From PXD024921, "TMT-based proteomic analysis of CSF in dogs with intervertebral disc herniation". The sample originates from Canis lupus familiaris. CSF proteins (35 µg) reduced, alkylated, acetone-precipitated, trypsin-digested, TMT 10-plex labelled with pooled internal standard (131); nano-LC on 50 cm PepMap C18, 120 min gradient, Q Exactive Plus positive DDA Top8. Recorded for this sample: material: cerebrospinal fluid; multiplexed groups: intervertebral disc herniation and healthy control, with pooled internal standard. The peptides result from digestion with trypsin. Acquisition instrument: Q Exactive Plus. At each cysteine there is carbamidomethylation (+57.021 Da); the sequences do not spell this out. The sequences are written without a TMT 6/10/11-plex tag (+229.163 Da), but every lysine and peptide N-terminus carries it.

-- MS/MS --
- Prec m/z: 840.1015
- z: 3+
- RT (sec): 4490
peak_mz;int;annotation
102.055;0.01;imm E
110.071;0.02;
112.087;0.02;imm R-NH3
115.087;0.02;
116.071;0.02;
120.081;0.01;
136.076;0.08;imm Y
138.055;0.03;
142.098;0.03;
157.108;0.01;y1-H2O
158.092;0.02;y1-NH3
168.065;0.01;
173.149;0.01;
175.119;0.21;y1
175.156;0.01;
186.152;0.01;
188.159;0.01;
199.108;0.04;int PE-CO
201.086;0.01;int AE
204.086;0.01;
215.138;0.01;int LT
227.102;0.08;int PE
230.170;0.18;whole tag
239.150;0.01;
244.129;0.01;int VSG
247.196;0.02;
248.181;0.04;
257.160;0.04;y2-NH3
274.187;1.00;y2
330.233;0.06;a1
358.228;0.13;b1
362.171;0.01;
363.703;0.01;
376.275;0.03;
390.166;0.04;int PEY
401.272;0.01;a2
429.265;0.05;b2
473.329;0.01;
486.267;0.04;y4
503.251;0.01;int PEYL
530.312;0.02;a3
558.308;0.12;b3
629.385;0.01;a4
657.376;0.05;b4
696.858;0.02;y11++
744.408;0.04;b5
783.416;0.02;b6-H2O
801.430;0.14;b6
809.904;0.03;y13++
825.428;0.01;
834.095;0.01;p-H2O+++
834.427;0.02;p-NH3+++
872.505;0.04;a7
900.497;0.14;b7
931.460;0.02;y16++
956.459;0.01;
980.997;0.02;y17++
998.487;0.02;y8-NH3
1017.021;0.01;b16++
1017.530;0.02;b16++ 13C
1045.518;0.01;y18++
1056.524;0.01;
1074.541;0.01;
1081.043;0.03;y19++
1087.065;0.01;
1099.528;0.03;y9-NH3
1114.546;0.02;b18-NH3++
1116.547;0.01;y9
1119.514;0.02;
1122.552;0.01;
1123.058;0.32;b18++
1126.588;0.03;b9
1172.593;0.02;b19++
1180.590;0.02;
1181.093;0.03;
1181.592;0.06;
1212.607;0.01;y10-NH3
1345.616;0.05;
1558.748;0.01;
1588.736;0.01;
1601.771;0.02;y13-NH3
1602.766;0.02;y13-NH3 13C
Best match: QAEVSGVPEYLTNCVRPDVR
Estimated confidence: 99%
Modified residues: only the fixed ones
Calculated monoisotopic mass: 2517.2849 Da
Explained intensity: 85%
Bonds covered: 12 of 19
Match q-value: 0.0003
Measured neutral mass: 2517.283 Da
Residues whose order the peaks leave open: P8-E9, Y10-L11, T12-R16, P17-D18